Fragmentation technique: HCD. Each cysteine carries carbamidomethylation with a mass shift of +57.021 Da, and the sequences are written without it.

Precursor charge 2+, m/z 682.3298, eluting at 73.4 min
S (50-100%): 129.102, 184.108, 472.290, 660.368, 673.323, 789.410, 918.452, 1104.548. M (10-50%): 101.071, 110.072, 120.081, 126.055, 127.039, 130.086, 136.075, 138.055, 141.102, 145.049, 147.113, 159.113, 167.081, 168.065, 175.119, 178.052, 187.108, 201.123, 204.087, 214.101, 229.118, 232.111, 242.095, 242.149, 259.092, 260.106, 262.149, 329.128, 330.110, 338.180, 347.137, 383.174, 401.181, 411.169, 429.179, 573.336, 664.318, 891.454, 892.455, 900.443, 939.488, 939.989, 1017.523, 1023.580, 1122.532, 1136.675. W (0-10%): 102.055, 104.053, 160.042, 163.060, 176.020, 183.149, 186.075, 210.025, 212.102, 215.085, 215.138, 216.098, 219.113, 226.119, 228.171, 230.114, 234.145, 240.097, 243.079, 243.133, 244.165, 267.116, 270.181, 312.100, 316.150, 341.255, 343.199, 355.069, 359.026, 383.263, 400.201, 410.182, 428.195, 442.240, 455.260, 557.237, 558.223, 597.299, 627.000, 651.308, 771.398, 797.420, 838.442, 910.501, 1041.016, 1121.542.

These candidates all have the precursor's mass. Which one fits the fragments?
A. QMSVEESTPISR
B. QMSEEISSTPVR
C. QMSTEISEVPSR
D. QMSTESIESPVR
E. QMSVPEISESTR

A, namely QMSVEESTPISR. b and y ions matched in the spectrum: 11 for A, 6 for B, 6 for C, 5 for D and 6 for E.

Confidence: 99%
Assignments: 101.071: a1; 102.055: Imm-E; 104.053: Imm-M; 159.113: internal-SV-CO; 175.119: y1; 187.108: internal-SV; 201.123: internal-IS; 229.118: internal-VE; 232.111: a2; 242.095: b2-H2O; 243.079: b2-NH3; 259.092: internal-EE; 260.106: b2; 262.149: y2; 316.150: internal-SVE; 329.128: b3-H2O; 330.110: b3-NH3; 347.137: b3; 428.195: b4-H2O; 429.179: b4-NH3; 455.260: y4-NH3; 472.290: y4; 557.237: b5-H2O; 558.223: b5-NH3; 573.336: y5; 660.368: y6; 673.323: precursor-H2O^2; 771.398: y7-H2O; 789.410: y7; 900.443: y8-H2O; 918.452: y8; 1017.523: y9; 1104.548: y10